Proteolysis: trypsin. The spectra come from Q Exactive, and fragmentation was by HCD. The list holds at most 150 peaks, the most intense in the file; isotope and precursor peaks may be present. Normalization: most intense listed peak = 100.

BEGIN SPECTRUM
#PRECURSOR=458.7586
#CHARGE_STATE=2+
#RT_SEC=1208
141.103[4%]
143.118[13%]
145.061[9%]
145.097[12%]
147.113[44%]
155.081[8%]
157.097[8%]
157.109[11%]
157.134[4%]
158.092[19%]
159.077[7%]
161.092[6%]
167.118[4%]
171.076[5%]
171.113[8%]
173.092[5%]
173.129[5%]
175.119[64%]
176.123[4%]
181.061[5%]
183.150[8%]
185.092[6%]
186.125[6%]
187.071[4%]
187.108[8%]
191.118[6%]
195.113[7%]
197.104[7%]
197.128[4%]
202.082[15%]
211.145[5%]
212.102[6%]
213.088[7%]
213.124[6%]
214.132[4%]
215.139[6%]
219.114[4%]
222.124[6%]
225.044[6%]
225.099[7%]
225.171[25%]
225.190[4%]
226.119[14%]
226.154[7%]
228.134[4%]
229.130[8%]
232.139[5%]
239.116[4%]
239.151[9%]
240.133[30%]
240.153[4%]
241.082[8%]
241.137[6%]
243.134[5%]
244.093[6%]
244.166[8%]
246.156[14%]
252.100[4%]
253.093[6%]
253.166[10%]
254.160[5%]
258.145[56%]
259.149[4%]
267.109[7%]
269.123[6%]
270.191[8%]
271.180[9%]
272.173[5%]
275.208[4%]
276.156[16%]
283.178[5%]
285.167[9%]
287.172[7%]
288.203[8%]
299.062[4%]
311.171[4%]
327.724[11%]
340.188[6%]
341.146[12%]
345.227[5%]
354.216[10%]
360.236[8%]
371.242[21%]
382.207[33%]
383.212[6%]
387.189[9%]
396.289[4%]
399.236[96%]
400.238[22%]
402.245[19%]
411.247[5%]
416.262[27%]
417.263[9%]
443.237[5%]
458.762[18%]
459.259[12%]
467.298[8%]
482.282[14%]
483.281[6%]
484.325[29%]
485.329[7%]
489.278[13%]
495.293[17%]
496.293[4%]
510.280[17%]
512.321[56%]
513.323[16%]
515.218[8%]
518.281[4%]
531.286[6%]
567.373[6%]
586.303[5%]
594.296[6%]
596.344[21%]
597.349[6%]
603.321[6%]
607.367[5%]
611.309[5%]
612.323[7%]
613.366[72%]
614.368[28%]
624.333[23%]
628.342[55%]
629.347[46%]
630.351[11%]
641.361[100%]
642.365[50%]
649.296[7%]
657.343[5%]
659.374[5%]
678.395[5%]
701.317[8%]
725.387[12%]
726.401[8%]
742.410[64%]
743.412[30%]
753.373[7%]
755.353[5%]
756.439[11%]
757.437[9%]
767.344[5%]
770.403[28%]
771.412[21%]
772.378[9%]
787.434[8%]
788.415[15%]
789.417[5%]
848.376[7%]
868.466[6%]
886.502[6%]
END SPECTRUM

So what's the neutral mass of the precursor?
Neutral mass: 915.503 Da; formula: (m/z − 1.00728) × 2.

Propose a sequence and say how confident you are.
RLELEEK, probability 0.95

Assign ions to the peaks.
147.113: y1, 276.156: y2, 518.281: y4, 270.191: b2, 399.236: b3, 512.321: b4, 641.361: b5, 770.403: b6, 258.145: y2-18, 387.189: y3-18, 253.166: b2-17, 382.207: b3-17, 495.293: b4-17, 624.333: b5-17, 753.373: b6-17, 371.242: a3, 484.325: a4, 613.366: a5, 742.410: a6, 458.762: p^2+, 259.149: y2-18 iso1, 383.212: b3-17 iso1, 400.238: b3 iso1, 485.329: a4 iso1, 496.293: b4-17 iso1, 513.323: b4 iso1, 614.368: a5 iso1, 642.365: b5 iso1, 743.412: a6 iso1, 771.412: b6 iso1

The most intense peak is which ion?
What appears at m/z 641.361 is b5, namely the first 5 residues (RLELE), charge 1+.